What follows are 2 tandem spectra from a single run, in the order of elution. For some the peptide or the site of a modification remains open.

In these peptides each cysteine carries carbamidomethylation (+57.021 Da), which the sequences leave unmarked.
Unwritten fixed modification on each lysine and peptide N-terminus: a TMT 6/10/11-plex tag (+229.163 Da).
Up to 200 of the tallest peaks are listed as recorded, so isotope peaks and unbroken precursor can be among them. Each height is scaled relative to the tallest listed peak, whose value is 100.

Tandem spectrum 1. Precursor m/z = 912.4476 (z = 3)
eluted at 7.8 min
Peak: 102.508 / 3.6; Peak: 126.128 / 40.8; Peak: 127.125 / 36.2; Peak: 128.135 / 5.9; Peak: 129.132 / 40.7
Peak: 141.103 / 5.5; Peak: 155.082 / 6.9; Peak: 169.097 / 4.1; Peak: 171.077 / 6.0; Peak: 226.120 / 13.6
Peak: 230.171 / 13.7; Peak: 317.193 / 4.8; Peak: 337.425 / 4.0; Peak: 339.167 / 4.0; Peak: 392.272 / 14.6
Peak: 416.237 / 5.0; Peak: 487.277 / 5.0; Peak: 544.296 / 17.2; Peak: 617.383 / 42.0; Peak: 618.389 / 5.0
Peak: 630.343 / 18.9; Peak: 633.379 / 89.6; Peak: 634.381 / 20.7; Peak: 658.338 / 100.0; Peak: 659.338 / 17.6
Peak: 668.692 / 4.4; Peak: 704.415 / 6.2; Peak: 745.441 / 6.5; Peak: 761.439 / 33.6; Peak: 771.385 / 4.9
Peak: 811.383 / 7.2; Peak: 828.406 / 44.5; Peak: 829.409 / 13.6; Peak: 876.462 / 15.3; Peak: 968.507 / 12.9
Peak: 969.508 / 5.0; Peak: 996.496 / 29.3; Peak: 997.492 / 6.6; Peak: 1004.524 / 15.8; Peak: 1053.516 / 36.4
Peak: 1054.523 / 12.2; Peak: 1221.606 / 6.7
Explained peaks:
  617.383 y(4)
  745.441 y(6)
  416.237 b(2)
  487.277 b(3)
  544.296 b(4)
  658.338 b(5)
  771.385 b(6)
  828.406 b(7)
  996.496 b(9)
  1053.516 b(10)
  1221.606 b(12)
  811.383 b(7)-NH3
  630.343 a(5)
  968.507 a(9)
  141.103 int. PA-CO
  155.082 int. GP
  169.097 int. PA
  171.077 int. P[Oxidation]G
  226.120 int. GPA
  339.167 int. P[Oxidation]GPA
  230.171 whole tag
  126.128 reporter ion
  127.125 reporter ion
  128.135 reporter ion
  129.132 reporter ion
  618.389 y(4) iso1
  659.338 b(5) iso1
  829.409 b(7) iso1
  969.508 a(9) iso1
  997.492 b(9) iso1
  1054.523 b(10) iso1
Top hit: GEAGNP[Oxidation]GPAGPAGP[Oxidation]AGNNGADGAP[Oxidation]GAK
Conf.: unlikely, 35%
Runners-up: GEAGNP[Oxidation]GPAGP[Oxidation]AGPAGNNGADGAP[Oxidation]GAK (unlikely, 5%)

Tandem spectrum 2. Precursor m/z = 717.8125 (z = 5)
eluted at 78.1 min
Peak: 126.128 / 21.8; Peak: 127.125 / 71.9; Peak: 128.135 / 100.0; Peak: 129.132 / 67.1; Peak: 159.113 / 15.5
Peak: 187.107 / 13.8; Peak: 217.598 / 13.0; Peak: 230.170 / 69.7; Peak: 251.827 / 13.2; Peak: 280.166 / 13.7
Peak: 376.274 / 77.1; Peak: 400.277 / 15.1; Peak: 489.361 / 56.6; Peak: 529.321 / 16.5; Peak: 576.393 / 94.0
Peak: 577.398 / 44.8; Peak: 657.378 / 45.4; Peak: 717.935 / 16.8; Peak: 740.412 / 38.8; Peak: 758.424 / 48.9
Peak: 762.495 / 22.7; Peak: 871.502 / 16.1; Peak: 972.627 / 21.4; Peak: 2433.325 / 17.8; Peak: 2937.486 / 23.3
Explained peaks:
  376.274 y(1)
  489.361 y(2)
  576.393 y(3)
  762.495 y(5)
  972.627 y(7)
  400.277 b(2)
  529.321 b(3)
  657.378 b(4)
  758.424 b(5)
  871.502 b(6)
  740.412 b(5)-H2O
  159.113 int. SV-CO
  187.107 int. SV
  230.170 whole tag
  126.128 reporter ion
  127.125 reporter ion
  128.135 reporter ion
  129.132 reporter ion
  577.398 y(3) iso1
Top hit: AVEQTLSTNVEKPALDDQTLPLSVSLK picked at isotope +1
Conf.: probable, 85%
Explained intensity: 90%
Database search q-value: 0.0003
Order not shown by the fragments: A1-V2, S7-L20, P21-L22, S23-V24

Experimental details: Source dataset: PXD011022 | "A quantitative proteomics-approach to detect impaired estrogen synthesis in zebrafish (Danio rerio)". The sample was taken from Danio rerio. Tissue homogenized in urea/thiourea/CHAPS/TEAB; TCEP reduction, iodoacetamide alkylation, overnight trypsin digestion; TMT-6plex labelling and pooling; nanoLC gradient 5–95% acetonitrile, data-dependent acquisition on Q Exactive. Experimental condition: material: testis; time: 21 days exposure. Digestion protease: trypsin. Acquisition instrument: Q Exactive.